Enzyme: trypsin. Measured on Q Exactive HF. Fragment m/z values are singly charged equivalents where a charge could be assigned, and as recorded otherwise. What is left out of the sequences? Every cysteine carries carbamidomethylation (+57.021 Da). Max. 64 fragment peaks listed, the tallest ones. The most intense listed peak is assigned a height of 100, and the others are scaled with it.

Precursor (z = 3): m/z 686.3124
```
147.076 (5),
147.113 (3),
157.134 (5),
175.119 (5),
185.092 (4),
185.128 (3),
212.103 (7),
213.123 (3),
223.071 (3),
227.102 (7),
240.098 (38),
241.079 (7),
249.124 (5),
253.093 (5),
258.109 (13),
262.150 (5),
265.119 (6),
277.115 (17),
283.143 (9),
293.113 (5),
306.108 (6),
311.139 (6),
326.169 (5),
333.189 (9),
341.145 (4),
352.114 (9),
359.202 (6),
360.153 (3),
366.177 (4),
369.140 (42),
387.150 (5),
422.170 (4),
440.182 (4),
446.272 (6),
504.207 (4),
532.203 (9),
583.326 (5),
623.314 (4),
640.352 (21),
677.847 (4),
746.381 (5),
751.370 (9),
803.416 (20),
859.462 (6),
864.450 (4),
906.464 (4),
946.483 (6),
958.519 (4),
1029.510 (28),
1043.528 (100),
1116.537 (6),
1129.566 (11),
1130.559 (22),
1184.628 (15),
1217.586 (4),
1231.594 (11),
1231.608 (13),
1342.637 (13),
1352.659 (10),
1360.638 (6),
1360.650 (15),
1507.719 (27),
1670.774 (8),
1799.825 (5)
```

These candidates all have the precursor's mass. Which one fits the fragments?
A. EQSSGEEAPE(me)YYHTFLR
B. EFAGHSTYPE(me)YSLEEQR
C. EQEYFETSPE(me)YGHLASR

Best fit: C
The number of matched b and y ions is 3 for A, 2 for B and 17 for C.

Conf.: fairly high, 90%
Peak assignments: {"1043.53": "y9", "369.14": "b3-H2O", "240.10": "b2-H2O", "1507.72": "y13", "1130.56": "y10", "640.35": "y6", "803.42": "y7", "1360.65": "y12", "1231.61": "y11", "1342.64": "y12-H2O", "258.11": "b2", "333.19": "y3", "283.14": "int(YF-CO)", "532.20": "b4-H2O", "1670.77": "y14", "241.08": "b2-NH3", "946.48": "y8", "311.14": "int(YF)", "265.12": "int(EY-CO)", "446.27": "y4", "387.15": "b3", "293.11": "int(EY)", "583.33": "y5", "1799.83": "y15", "262.15": "y2", "175.12": "y1", "157.13": "int(LA-CO)", "440.18": "int(EYF)", "185.09": "int(SP)", "422.17": "int(EYF-H2O)", "185.13": "int(LA)"}